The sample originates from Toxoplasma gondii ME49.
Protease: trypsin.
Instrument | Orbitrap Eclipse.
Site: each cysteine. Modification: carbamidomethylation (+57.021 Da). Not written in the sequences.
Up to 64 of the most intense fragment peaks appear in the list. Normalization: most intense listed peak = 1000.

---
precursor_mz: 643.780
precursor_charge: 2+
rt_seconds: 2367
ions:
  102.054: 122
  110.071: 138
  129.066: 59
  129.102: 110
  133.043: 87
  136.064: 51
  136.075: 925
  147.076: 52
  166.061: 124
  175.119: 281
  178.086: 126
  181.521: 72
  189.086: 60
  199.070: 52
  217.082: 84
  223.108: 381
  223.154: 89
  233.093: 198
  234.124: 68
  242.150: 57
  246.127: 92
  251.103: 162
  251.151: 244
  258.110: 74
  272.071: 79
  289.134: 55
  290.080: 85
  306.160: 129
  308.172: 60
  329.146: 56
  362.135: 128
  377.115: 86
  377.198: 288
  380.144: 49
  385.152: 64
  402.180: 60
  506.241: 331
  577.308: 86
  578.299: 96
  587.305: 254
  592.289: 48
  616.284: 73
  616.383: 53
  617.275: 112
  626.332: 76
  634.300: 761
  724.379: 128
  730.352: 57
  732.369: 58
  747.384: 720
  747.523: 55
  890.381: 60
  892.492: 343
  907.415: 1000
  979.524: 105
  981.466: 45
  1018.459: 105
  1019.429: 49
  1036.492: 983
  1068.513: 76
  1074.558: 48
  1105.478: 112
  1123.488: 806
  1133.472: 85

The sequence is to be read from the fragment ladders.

The precursor appears at m/z 643.780 with charge 2+; its neutral mass is 1285.545 Da.

With water plus a proton (19.018) as the starting point, the y ladder from the C-terminus reads:
y1 175.119: +156.101 = R
y2 306.160: +131.041 = M
y3 377.198: +71.038 = A
y4 506.241: +129.043 = E
y5 634.300: +128.059 = Q
y6 747.384: +113.084 = L/I
y7 907.415: +160.031 = C(+57.02)
y9 1123.488: +216.073 = maybe D + T, or E + S; order not shown
Beyond the last y ion, up to the whole peptide (MH+): 163.06 = Y

b series, read from the N-terminus, beginning at a proton (1.007):
b2 251.103: +250.096 = maybe S + Y; order not shown
b3 380.144: +129.041 = E

Joining the ladders at b 251.103 and y 1123.488: 87.03 = S

The matched sequence, YSECLQEAMR, has a theoretical mass of 1285.543 Da. Note that the steps do not separate L from I.

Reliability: very strong, 99%
Fragment matches:
* 175.12 = y(1) +R
* 306.16 = y(2) +M
* 377.20 = y(3) +A
* 506.24 = y(4) +E
* 634.30 = y(5) +Q
* 747.38 = y(6) +L
* 907.42 = y(7) +C
* 1123.49 = y(9) +SE
* 251.10 = b(2) +YS
* 380.14 = b(3) +E
* 289.13 = y(2)-NH3
* 616.28 = y(5)-H2O
* 617.28 = y(5)-NH3
* 730.35 = y(6)-NH3
* 890.38 = y(7)-NH3
* 1019.43 = y(8)-NH3
* 1105.48 = y(9)-H2O
* 233.09 = b(2)-H2O
* 362.14 = b(3)-H2O
* 223.11 = a(2)
* 189.09 = int SE-CO
* 199.07 = int SE-H2O
* 217.08 = int SE
* 242.15 = int LQ
* 258.11 = int QE
* 272.07 = int EC-H2O
* 290.08 = int EC
* 329.15 = int QEA
* 377.12 = int SEC
* 402.18 = int CLQ
* 102.05 = immonium E
* 133.04 = immonium C(cam)
* 136.08 = immonium Y